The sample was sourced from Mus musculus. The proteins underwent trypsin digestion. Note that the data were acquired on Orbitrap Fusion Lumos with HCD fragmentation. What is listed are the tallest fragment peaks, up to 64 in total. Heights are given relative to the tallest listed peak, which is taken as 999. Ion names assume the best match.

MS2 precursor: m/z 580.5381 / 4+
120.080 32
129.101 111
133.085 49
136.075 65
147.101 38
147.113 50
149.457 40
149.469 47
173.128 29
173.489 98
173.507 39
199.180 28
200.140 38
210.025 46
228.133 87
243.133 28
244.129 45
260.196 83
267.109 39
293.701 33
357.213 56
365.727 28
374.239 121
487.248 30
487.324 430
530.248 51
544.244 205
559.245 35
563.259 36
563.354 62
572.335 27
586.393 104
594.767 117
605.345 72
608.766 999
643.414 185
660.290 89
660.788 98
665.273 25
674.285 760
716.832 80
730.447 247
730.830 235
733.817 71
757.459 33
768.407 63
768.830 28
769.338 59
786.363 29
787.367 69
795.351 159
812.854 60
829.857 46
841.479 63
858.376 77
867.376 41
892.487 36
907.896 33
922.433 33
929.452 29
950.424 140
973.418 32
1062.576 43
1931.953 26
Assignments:
| m/z | ion |
|---|---|
| 147.113 | y1 |
| 260.196 | y2 |
| 374.239 | y3 |
| 487.324 | y4 |
| 586.393 | y5 |
| 293.701 | y5^2+ |
| 643.414 | y6 |
| 730.447 | y7 |
| 365.727 | y7^2+ |
| 559.245 | b5 |
| 787.367 | b7 |
| 950.424 | b8 |
| 544.244 | b9^2+ |
| 608.766 | b10^2+ |
| 730.830 | b12^2+ |
| 795.351 | b13^2+ |
| 867.376 | b15^2+ |
| 129.101 | y1-18 |
| 357.213 | y3-17 |
| 841.479 | y8-18 |
| 929.452 | y16-18^2+ |
| 769.338 | b7-18 |
| 665.273 | b11-18^2+ |
| 829.857 | b14-18^2+ |
| 858.376 | b15-18^2+ |
| 907.896 | b16-18^2+ |
| 922.433 | a8 |
| 200.140 | internal-IN-28 |
| 228.133 | internal-IN |
| 243.133 | internal-IE |
| 244.129 | internal-SGV |
| 267.109 | internal-HE |
| 136.075 | Y immonium |
Rank 1: TREGN[Deamidated]DLYHEMIESGVINLK
Confidence in the match: very likely, 90%
Mods: deamidation on N5
Calculated monoisotopic mass: 2318.1213 Da
Protein match: ATP synthase F(1) complex catalytic subunit beta, mitochondrial (Atp5f1b, P56480)
Protein positions: 240-259
Taxon: Mus musculus
Neutral mass: 2318.123 Da